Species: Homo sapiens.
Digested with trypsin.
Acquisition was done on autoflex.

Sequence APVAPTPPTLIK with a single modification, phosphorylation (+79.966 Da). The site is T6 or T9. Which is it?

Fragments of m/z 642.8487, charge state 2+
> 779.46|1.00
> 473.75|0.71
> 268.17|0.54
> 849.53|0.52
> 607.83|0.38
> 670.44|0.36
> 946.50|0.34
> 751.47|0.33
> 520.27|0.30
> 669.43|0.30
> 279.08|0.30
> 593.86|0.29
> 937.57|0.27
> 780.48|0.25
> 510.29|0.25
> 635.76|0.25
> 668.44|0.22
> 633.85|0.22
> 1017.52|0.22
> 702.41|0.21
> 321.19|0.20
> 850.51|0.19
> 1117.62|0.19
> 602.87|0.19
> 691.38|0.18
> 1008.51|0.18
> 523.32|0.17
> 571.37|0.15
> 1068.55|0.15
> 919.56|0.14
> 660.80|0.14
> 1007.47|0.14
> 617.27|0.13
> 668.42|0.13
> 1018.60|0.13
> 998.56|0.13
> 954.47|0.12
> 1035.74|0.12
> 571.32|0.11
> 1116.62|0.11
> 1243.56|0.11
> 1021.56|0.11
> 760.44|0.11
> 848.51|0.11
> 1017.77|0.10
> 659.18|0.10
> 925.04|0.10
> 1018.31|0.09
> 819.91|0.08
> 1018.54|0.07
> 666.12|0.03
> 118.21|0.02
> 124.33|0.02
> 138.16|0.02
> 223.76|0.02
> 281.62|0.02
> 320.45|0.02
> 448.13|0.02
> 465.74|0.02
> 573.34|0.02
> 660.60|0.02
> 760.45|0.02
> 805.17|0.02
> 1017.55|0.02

The site turns out to be T6: APVAPT(ph)PPTLIK. y_5 at 571.37, b_6 at 617.27 and y_6 at 668.42: consistent with T6, not with T9.

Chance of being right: 99%
Assignments:
268.17  b_3
321.19  b_4-H2O
473.75  y_8²⁺
571.37  y_5
593.86  parent-H3PO4²⁺
617.27  b_6
633.85  parent-H2O²⁺
668.42  y_6
751.47  y_7-H3PO4
848.51  y_8-H3PO4
919.56  y_9-H3PO4
946.50  y_8
1017.55  y_9
1116.62  y_10